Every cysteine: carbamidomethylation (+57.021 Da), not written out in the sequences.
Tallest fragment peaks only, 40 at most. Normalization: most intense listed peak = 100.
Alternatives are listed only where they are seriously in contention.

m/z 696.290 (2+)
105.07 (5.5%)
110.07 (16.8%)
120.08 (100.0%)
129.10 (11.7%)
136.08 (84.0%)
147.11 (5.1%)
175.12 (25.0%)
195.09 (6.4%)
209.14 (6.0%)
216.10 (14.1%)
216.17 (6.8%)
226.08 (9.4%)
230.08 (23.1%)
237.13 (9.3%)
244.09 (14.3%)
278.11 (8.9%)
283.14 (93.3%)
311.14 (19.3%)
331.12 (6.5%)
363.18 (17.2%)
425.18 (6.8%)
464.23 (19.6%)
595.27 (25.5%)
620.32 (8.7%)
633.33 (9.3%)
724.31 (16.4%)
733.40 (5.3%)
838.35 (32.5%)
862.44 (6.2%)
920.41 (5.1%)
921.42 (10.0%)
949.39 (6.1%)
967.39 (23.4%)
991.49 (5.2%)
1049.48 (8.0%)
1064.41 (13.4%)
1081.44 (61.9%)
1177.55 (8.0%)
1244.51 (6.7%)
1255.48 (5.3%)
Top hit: FYNENEMTGMR (99%)
Formula: C58H86N16O20S2
Calculated mass: 1390.5646 Da
Backbone bonds with an ion: 9 of 10
Observed mass: 1390.565 Da
Order not fixed by the main ion series: G9-M10
Peak annotations:
120.08,imm(F)
136.08,imm(Y)
175.12,y1
216.10,int NE-CO
226.08,int NE-H2O
244.09,int NE
278.11,int YN
283.14,a2
311.14,b2
363.18,y3
425.18,b3
464.23,y4
595.27,y5
724.31,y6
838.35,y7
949.39,y8-H2O
967.39,y8
1064.41,y9-NH3
1081.44,y9
1244.51,y10

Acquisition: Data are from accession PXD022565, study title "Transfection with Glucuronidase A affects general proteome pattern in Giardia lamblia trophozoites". In terms of species, the sample is from Giardia duodenalis assemblage B. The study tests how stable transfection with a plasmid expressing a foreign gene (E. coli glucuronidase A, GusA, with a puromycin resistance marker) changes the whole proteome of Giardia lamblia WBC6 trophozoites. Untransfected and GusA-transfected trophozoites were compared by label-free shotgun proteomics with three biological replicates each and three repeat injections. Enzyme: trypsin. For these measurements the instrument was Q Exactive HF and fragmentation was done by HCD.